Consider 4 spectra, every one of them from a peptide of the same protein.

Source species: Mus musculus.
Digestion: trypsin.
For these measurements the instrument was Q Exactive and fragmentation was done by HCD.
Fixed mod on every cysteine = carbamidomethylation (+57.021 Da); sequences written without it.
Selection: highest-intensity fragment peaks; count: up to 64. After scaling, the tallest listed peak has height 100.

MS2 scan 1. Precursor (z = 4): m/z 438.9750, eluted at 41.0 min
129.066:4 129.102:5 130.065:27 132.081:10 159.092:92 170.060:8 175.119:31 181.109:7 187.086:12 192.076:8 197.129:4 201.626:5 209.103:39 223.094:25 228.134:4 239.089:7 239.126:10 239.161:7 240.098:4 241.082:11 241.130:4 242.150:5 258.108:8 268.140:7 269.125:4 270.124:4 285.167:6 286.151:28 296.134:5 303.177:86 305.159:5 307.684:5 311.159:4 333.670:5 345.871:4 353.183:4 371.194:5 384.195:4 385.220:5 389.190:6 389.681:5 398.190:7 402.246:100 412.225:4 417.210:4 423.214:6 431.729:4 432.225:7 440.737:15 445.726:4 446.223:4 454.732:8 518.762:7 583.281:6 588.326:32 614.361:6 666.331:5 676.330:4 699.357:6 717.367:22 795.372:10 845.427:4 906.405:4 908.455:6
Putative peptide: AHSK[GG]QELQEWVQR
Confidence in the match: firm, 99%
Annotation:
159.092  immonium W
175.119  y1
181.109  a2
201.626  y3 2+
209.103  b2
228.134  internal-VQ
240.098  internal-QE-H2O
242.150  internal-LQ
258.108  internal-QE
268.140  a3
285.167  y2-H2O
286.151  y2-NH3
296.134  b3
303.177  y2
333.670  b5 2+
353.183  internal-QEL-H2O
371.194  internal-QEL
385.220  y3-NH3
389.190  b9 3+
389.681  b6-NH3 2+
398.190  b6 2+
402.246  y3
423.214  y6 2+
445.726  b7-H2O 2+
446.223  b7-NH3 2+
454.732  b7 2+
518.762  b8 2+
583.281  b9 2+
588.326  y4
666.331  b5
699.357  y5-H2O
717.367  y5
795.372  b6
845.427  y6
908.455  b7

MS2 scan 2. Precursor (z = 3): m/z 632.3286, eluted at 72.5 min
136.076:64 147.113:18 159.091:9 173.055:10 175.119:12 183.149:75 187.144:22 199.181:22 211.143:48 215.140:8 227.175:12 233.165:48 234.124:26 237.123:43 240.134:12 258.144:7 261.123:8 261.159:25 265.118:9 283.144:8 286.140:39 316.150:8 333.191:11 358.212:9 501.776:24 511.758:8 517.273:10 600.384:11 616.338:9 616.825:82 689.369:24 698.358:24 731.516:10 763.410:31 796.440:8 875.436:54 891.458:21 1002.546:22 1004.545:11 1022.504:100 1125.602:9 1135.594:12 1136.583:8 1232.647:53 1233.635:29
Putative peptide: GDLLTYPLFGENK[GG]WK
Confidence in the match: firm, 98%
Annotation:
136.076  immonium Y
147.113  y1
159.091  immonium W
173.055  b2
183.149  internal-PL-CO
187.144  internal-LT-CO
199.181  internal-LL-CO
211.143  internal-PL
215.140  internal-LT
227.175  internal-LL
237.123  internal-TY-CO
258.144  a3
261.123  internal-YP
265.118  internal-TY
286.140  b3
333.191  y2
358.212  internal-PLF
511.758  y7 2+
616.825  y9 2+
689.369  y4
698.358  y10 2+
875.436  y6
1002.546  b9-H2O
1022.504  y7
1135.594  y8
1232.647  y9
Likely co-fragmented peptide: LFLQFVTGSPR [z=2] - y1 175.119, b2 261.159, y5 517.273, y6 616.338, y7 763.410, y9 1004.545

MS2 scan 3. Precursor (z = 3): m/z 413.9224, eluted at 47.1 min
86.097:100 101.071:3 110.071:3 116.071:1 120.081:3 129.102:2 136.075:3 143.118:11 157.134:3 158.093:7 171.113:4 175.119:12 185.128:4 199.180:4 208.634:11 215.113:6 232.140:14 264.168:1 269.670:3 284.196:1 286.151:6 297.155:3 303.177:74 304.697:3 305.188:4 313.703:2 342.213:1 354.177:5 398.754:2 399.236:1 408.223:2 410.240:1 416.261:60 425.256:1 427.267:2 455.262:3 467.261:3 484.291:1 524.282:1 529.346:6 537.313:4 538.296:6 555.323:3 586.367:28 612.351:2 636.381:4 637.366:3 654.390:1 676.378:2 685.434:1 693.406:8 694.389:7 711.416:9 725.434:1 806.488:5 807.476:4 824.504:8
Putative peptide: QK[GG]LAVGLIAGR
Confidence in the match: firm, 99%
Annotation:
86.097  immonium L/I
101.071  a1
143.118  internal-AV-CO
157.134  internal-LA-CO
158.093  y1-NH3
171.113  internal-AV
175.119  y1
185.128  internal-LA
208.634  y4 2+
215.113  y2-NH3
232.140  y2
284.196  internal-LAV
286.151  y3-NH3
303.177  y3
354.177  b2-NH3
399.236  y4-NH3
416.261  y4
427.267  internal-K[GG]LA
467.261  b3-NH3
484.291  b3
529.346  y5
537.313  b4-H2O
538.296  b4-NH3
555.323  b4
586.367  y6
636.381  b5-H2O
637.366  b5-NH3
654.390  b5
685.434  y7
693.406  b6-H2O
694.389  b6-NH3
711.416  b6
806.488  b7-H2O
807.476  b7-NH3
824.504  b7

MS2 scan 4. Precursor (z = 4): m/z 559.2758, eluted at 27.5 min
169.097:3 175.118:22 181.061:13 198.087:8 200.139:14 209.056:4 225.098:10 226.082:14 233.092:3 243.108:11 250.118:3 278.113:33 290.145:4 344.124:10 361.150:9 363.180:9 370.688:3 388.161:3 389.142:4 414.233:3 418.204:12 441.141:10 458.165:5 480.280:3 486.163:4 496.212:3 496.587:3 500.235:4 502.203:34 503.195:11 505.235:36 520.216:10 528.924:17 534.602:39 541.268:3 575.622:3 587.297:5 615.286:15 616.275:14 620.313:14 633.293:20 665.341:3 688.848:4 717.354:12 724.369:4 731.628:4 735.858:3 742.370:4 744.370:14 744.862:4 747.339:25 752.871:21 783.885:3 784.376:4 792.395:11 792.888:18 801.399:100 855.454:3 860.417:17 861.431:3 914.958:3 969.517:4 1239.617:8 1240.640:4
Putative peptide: QNYNIPAGHHK[GG]LNQSQDR
Confidence in the match: firm, 99%
Annotation:
169.097  internal-PA
175.118  y1
225.098  b2-H2O
226.082  b2-NH3
243.108  b2
250.118  internal-NY-CO
278.113  internal-NY
290.145  y2
388.161  b3-H2O
389.142  b3-NH3
418.204  y3
496.587  b12 3+
500.235  internal-PAGHH
502.203  b4-H2O
503.195  b4-NH3
505.235  y4
520.216  b4
534.602  b13 3+
615.286  b5-H2O
616.275  b5-NH3
620.313  y9 2+
633.293  b5
688.848  y10 2+
717.354  y11 2+
735.858  b12-NH3 2+
742.370  internal-PAGHHK[GG]
744.370  b12 2+
747.339  y6
752.871  y12 2+
792.395  b13-H2O 2+
792.888  b13-NH3 2+
801.399  b7
860.417  y7
914.958  y15 2+
1239.617  y9

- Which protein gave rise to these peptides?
  3'-5' exoribonuclease HELZ2 (Helz2, E9QAM5).